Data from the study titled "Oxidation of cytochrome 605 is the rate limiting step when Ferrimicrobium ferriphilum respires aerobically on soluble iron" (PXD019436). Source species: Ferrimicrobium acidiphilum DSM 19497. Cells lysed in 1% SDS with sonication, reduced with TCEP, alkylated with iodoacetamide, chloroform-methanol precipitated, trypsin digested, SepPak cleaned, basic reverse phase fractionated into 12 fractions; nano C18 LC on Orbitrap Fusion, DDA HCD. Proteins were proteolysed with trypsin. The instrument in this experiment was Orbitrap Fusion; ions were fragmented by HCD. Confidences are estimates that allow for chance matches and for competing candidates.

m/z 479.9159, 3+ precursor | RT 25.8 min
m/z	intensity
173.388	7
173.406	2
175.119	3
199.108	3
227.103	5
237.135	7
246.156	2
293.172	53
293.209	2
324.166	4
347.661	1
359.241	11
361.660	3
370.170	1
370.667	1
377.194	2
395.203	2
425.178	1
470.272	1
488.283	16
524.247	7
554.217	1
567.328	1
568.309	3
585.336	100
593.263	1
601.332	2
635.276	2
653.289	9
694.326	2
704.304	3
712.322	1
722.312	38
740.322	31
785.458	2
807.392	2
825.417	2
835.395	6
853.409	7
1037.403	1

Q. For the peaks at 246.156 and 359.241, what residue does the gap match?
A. Measured gap 113.085 versus residue mass 113.084: a match to leucine or isoleucine (L/I).

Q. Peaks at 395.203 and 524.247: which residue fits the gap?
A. The residue matching the gap of 129.044 is glutamate (E), residue mass 129.043.

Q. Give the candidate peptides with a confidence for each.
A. VHSAEESLPEIAR 0.99

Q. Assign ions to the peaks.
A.
- 175.12: y1 +R
- 246.16: y2 +A
- 359.24: y3 +I
- 488.28: y4 +E
- 585.34: y5 +P
- 293.17: y5^2+
- 785.46: y7 +SL
- 237.14: b2 +VH
- 324.17: b3 +S
- 395.20: b4 +A
- 524.25: b5 +E
- 653.29: b6 +E
- 740.32: b7 +S
- 370.67: b7^2+
- 853.41: b8 +L
- 470.27: y4-H2O
- 567.33: y5-H2O
- 568.31: y5-NH3
- 377.19: b4-H2O
- 635.28: b6-H2O
- 722.31: b7-H2O
- 361.66: b7-H2O^2+
- 835.40: b8-H2O
- 712.32: a7
- 825.42: a8
- 199.11: int PE-CO
- 227.10: int PE
- 425.18: int HSAE

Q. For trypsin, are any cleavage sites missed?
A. Zero.

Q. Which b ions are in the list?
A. b2, b3, b4, b5, b6, b7 and b8.

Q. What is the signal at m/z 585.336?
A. The peak at m/z 585.336 is assigned to y5, which represents the last 5 residues (PEIAR), charge 1+.

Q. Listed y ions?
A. y1, y2, y3, y4, y5 and y7.